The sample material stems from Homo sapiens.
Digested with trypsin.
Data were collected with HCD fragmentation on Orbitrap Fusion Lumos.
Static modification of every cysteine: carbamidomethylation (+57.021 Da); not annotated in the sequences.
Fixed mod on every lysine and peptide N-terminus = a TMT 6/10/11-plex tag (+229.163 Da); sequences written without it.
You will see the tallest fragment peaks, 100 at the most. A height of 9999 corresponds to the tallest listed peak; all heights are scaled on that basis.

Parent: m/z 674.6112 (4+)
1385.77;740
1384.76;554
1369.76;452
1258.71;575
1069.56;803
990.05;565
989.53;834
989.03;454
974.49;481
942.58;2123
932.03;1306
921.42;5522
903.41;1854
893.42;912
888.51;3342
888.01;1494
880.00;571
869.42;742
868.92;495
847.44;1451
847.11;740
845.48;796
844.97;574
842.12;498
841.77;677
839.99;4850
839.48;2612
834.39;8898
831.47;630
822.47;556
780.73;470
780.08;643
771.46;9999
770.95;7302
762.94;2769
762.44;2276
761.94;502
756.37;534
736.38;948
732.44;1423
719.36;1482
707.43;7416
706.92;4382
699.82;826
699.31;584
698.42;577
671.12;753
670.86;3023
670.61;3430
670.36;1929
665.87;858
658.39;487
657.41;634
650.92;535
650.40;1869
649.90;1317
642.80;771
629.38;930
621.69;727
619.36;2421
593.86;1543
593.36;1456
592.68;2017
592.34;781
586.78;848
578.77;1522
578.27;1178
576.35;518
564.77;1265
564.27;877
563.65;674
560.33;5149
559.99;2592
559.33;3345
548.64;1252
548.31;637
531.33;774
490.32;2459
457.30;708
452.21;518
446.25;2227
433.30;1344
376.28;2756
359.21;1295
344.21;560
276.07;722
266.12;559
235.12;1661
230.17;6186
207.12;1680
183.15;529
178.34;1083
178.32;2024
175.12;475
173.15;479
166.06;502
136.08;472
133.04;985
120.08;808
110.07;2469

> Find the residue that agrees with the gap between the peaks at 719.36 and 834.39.
The two peaks differ by 115.03; this matches aspartate (D), residue mass 115.03.

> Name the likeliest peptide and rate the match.
ESLCDSPHQNLSRPLLENK (secure)

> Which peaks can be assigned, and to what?
110.07 immonium H
133.04 immonium C(cam)
207.12 int. PH-CO
230.17 intact tag
235.12 int. PH
266.12 int. HQ
276.07 int. CD
359.21 b1
376.28 y1
446.25 b2
490.32 y2
531.33 a3
559.33 b3
559.99 y12+++
560.33 y12+++ M+1
578.27 b8++
578.77 b8++ M+1
592.34 y13+++
593.36 y8++
593.86 y8++ M+1
619.36 y3
649.90 y9++
650.40 y9++ M+1
670.36 prec-NH3++++
670.61 prec-NH3++++ M+1
670.86 prec-NH3++++ M+2
698.42 y10-NH3++
706.92 y10++
707.43 y10++ M+1
719.36 b4
732.44 y4
761.94 y11-H2O++
762.44 y11-NH3++
762.94 y11-NH3++ M+1
770.95 y11++
771.46 y11++ M+1
834.39 b5
839.48 y12++
839.99 y12++ M+1
868.92 b13-NH3++
869.42 b13-NH3++ M+1
888.01 y13++
893.42 a6
903.41 b6-H2O
921.42 b6
942.58 y6

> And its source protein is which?
U2 snRNP-associated SURP motif-containing protein (U2SURP, O15042), residues 62 to 80.

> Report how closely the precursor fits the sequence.
Against the calculated m/z of 674.6114, the error is -0.3 ppm.